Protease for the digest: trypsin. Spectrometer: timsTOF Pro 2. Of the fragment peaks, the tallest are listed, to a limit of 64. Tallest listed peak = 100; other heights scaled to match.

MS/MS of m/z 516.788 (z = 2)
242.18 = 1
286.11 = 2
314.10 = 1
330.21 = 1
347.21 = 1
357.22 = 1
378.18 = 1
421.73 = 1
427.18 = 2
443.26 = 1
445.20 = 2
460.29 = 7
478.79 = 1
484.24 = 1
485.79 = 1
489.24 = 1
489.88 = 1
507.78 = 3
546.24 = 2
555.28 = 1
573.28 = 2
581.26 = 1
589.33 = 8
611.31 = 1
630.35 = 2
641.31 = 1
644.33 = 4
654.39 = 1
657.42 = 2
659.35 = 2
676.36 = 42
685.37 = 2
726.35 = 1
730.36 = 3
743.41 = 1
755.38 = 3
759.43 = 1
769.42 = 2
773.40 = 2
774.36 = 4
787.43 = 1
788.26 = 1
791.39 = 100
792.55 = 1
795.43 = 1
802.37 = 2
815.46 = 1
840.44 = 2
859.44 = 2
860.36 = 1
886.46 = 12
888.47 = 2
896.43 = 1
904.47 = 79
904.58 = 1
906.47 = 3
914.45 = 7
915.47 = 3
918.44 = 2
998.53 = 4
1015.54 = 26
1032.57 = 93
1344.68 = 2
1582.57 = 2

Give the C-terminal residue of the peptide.
R, arginine.

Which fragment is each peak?
y3 at 347.21, y4 at 460.29, y5 at 589.33, y6 at 676.36, y7 at 791.39, y8 at 904.47, b2 at 242.18, b3 at 357.22, b5 at 573.28, b7 at 787.43, y4-NH3 at 443.26, y7-NH3 at 774.36, y8-H2O at 886.46, b5-H2O at 555.28, b8-H2O at 840.44, precursor-H2O++ at 507.78, precursor at 1032.57

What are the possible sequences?
1. KLDSELTAR 99%

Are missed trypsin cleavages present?
Yes: after K1 (1 in all).